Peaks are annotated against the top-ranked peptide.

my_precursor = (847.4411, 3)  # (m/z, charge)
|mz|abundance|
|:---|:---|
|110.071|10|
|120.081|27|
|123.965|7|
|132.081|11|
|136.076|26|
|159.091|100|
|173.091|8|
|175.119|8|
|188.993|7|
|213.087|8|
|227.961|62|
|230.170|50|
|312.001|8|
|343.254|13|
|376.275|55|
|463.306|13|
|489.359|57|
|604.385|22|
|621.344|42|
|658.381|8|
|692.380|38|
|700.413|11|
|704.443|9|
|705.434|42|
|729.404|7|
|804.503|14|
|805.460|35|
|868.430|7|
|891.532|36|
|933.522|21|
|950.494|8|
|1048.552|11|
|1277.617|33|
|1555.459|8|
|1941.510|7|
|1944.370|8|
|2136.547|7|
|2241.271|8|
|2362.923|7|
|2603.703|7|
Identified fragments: 136.076 is Y immonium | 159.091 is W immonium | 230.170 is whole tag | 343.254 is b(1) | 376.275 is y(1) | 489.359 is y(2) | 604.385 is y(3) | 621.344 is b(3) | 692.380 is b(4) | 705.434 is y(4) | 804.503 is y(5) | 805.460 is b(5) | 868.430 is y(12)^2 | 891.532 is y(6) | 933.522 is b(6) | 1048.552 is b(7) | 1277.617 is b(9)
Possible identities:
* [+229.1629]-LYDALQDNDWWSVTDLK[+229.1629], 99%
Modifications: a TMT 6/10/11-plex tag on the N-terminus and a TMT 6/10/11-plex tag on K17 | Monoisotopic mass: 2539.3000 Da | Share of listed intensity explained: 70% | Bonds covered: 13 of 16 | Source protein: GILT-like protein 3 (GILT3, Q9VCK2) | Residues: 52-68 | Species: Drosophila melanogaster | Residues the ladder does not order: Y2-D3, N8-D9

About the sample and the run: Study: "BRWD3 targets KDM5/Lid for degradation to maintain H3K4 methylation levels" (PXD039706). Derived from Drosophila melanogaster. enzyme=trypsin. Acquisition: HCD on Orbitrap Fusion.